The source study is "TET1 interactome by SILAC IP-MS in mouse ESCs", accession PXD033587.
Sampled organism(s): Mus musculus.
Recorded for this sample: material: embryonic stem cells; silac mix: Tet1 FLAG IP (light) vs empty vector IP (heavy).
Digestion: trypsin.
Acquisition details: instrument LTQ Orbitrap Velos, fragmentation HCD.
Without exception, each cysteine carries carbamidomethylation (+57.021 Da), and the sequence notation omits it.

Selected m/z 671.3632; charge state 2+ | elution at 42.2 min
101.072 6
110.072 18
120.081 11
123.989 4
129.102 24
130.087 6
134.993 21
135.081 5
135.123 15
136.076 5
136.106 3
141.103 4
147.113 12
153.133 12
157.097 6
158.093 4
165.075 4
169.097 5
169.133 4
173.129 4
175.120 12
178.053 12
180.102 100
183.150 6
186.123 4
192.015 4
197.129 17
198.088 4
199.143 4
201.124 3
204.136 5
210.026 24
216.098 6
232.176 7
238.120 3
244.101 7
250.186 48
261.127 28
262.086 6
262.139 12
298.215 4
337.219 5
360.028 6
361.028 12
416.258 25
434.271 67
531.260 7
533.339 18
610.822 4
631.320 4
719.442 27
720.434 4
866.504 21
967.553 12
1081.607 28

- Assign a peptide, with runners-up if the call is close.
  IM[+15.9949]NTFSVVPSPK[+6.0201]
Certainty: confident

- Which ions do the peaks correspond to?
  153.133: y1, 250.186: y2, 337.219: y3, 434.271: y4, 533.339: y5, 719.442: y7, 866.504: y8, 967.553: y9, 1081.607: y10, 261.127: b2, 135.123: y1-H2O, 136.106: y1-NH3, 232.176: y2-H2O, 416.258: y4-H2O, 197.129: b2-CH4SO, 198.088: internal NT-H2O, 199.143: internal VV, 216.098: internal NT, 262.086: internal M[+15.9949]N, 120.081: imm F

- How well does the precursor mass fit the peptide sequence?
  The deviation from the calculated m/z of 671.3626 is +1.0 ppm.